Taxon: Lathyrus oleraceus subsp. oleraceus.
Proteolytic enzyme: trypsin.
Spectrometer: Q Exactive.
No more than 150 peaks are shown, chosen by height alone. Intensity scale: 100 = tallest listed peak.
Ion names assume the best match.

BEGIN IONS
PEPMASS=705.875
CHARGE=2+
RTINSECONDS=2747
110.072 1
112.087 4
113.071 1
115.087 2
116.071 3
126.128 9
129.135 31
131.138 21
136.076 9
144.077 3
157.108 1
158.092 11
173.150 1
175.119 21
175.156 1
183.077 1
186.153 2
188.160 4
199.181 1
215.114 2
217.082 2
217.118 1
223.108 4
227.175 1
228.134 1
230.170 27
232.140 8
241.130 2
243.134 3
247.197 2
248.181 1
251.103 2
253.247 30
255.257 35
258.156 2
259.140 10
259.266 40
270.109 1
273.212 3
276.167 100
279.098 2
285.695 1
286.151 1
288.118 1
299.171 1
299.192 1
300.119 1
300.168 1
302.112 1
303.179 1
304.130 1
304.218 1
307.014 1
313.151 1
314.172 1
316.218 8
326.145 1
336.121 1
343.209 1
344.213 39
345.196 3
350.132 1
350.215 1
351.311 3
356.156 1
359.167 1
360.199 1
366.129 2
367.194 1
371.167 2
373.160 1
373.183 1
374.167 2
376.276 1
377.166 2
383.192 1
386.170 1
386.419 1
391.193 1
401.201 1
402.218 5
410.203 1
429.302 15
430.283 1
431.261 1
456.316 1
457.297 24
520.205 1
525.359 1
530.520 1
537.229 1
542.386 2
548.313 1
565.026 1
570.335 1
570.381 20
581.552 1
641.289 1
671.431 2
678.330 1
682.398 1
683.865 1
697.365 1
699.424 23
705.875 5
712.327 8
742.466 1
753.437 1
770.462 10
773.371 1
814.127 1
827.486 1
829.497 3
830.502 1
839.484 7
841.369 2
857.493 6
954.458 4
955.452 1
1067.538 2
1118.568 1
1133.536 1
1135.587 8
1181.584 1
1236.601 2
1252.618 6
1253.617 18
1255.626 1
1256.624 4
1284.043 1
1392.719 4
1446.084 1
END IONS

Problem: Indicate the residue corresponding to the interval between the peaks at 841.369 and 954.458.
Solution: The step is 113.089; leucine or isoleucine (L/I) has residue mass 113.084 and matches it.

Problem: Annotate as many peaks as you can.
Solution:
112.087 immonium R-NH3
126.128 reporter ion
129.135 reporter ion
131.138 reporter ion
136.076 immonium Y
157.108 y(1)-H2O
158.092 y(1)-NH3
175.119 y(1)
199.181 IL-CO internal
217.082 N[Deamidated]T internal
223.108 SY-CO internal
227.175 IL internal
230.170 cleaved tag
243.134 LE internal
251.103 SY internal
258.156 y(2)-H2O
259.140 y(2)-NH3
270.109 EAS-H2O internal
276.167 y(2)
279.098 YN[Deamidated] internal
288.118 EAS internal
314.172 LEA internal
316.218 a(1)
344.213 b(1)
366.129 SYN[Deamidated] internal
373.183 y(3)-H2O
374.167 y(3)-NH3
391.193 y(3)
401.201 LEAS internal
429.302 a(2)
457.297 b(2)
537.229 y(4)-NH3
542.386 a(3)
570.381 b(3)
641.289 y(5)
671.431 a(4)
682.398 b(4)-NH3
697.365 precursor-NH3++
699.424 b(4)
705.875 precursor++
712.327 y(6)
742.466 a(5)
753.437 b(5)-NH3
770.462 b(5)
829.497 a(6)
830.502 a(6) 13C
839.484 b(6)-H2O
841.369 y(7)
857.493 b(6)
954.458 y(8)
1067.538 y(9)
1135.587 b(8)

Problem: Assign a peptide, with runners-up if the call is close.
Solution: [TMT6plex]-NILEASYN[Deamidated]TR (0.99)

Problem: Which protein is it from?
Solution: Convicilin (CVCB, P13919, Pisum sativum), residues 345 to 354 (other genes whose proteins hold it: 1).

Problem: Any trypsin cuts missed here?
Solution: No.